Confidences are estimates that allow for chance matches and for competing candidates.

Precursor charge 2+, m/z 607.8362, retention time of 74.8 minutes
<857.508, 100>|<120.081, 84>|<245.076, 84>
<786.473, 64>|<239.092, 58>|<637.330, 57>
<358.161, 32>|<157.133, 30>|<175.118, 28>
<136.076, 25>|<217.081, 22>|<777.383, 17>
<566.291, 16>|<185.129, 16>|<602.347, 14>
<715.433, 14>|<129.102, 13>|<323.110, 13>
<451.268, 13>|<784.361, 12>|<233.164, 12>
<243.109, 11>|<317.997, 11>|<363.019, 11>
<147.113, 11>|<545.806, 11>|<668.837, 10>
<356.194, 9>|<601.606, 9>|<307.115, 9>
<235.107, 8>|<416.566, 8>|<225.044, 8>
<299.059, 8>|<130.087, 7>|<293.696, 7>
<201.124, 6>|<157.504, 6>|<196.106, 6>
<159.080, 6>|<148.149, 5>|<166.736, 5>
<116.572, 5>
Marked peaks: 147.113 (y1+ +K), 602.347 (y5+), 715.433 (y6+ +L), 786.473 (y7+ +A), 857.508 (y8+ +A), 245.076 (b2+ +DE), 358.161 (b3+ +I), 129.102 (y1-H2O+), 130.087 (y1-NH3+), 217.081 (a2+)
Likeliest peptide: DEIAALNEVLK
Reliability: almost certain, 99%
Other candidates: -
PTMs: none | Calculated monoisotopic mass: 1213.6554 Da | Precursor error: +2.0 ppm | Bonds covered: 6 of 10 | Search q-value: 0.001 | From protein: RING-type E3 ubiquitin transferase (Kpc1, Q9VFC4) | Position in protein: 712-722 | Organism: Drosophila melanogaster | Observed mass: 1213.658 Da | Stretches of unproven order: D1-E2, N7-L10

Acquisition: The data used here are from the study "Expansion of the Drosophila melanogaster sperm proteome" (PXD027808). The sample was obtained from Drosophila melanogaster. Experimental condition: strain: w1118; material: sperm from seminal vesicles; time: 7 days old; medium: cornmeal medium. The digesting enzyme was trypsin. The experiment used Q Exactive as its mass spectrometer.